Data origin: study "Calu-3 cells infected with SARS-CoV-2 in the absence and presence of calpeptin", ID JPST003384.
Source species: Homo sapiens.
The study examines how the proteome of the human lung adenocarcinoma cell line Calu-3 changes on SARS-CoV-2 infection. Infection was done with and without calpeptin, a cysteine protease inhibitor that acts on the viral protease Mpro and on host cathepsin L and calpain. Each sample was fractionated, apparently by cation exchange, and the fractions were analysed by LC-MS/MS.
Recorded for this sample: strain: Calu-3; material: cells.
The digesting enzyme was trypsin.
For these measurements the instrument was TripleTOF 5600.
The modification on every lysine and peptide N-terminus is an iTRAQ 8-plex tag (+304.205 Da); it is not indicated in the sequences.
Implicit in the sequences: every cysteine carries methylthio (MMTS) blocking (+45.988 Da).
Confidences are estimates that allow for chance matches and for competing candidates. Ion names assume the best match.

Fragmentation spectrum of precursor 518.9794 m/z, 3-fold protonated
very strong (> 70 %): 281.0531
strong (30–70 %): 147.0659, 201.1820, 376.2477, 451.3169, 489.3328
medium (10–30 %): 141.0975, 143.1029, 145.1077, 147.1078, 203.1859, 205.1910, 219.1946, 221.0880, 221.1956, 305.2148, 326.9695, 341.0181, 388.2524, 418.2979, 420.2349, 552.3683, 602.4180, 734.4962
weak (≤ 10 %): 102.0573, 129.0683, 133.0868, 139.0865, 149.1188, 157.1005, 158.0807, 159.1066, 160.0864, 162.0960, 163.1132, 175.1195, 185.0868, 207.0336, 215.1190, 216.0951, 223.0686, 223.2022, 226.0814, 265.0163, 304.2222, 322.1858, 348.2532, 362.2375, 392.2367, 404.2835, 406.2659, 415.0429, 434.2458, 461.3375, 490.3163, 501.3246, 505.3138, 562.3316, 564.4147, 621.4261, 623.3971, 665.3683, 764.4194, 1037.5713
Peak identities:
  451.3169 y1+ +K
  552.3683 y2+ +T
  623.3971 y3+ +A
  376.2477 b1+ +A
  489.3328 b2+ +I
  602.4180 b3+ +L
  348.2532 a1+
  461.3375 a2+
Likeliest peptide: AILSNEATK, probability 99%
Mass error: -4.8 ppm; Cleavages seen: 6 of 8; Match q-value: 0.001; Protein match: Ubiquitin-like modifier-activating enzyme 6 (UBA6, A0AVT1); Protein positions: 831-839; Species: Homo sapiens